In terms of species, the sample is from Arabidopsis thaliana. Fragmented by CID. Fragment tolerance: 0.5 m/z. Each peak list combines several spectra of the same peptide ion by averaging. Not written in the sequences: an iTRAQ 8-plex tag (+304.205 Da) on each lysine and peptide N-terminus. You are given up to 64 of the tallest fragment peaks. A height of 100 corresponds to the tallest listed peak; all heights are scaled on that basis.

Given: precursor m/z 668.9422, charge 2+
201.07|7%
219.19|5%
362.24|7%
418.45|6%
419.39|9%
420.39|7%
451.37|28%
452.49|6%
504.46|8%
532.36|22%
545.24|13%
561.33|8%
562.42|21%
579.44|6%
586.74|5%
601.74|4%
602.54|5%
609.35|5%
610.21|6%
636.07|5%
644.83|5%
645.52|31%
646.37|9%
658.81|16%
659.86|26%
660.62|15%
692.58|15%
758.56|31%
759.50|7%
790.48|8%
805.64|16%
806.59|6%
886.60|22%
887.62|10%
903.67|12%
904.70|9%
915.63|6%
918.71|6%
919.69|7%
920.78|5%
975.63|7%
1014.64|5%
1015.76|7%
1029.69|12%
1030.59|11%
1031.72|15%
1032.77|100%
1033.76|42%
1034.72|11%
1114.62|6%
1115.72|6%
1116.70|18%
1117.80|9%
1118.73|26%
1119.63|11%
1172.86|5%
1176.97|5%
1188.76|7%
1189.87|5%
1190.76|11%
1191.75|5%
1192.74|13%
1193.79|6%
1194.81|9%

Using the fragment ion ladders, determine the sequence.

The precursor at m/z 668.9422 with charge 2+ has a neutral mass of 1335.870 Da.

Beginning at water plus a proton (19.018), read the y ions from the C-terminus:
y1 451.37: +432.35 = K(+304.21)
y2 579.44: +128.07 = Q
y3 692.58: +113.14 = L/I
y4 805.64: +113.06 = L/I
y5 918.71: +113.07 = L/I
y6 975.63: +56.92 = G
What is left from the last y ion to MH+: 361.25 = G with the terminal +304.21

b series, read from the N-terminus, starting from a proton (1.007):
b1 362.24: +361.23 = G with the terminal +304.21
b2 419.39: +57.15 = G
b3 532.36: +112.97 = L/I
b4 645.52: +113.16 = L/I
b5 758.56: +113.04 = L/I
b6 886.60: +128.04 = Q
Step from the last b ion to MH+ less water: 432.27 = K(+304.21)

matched_peptide = GGLLIQK; calculated_mass = 1335.870 Da. Caveat: nothing in these steps tells L from I.

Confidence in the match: very strong
Labelled peaks: y1 451.37, y2 579.44, y3 692.58, y4 805.64, y5 918.71, y6 975.63, b1 362.24, b2 419.39, b3 532.36, b4 645.52, b5 758.56, b6 886.60, y2-H2O 561.33, y2-NH3 562.42, a3 504.46, parent-H2O 2+ 659.86, y1 isotope 452.49, b4 isotope 646.37, b5 isotope 759.50, y4 isotope 806.59, b6 isotope 887.62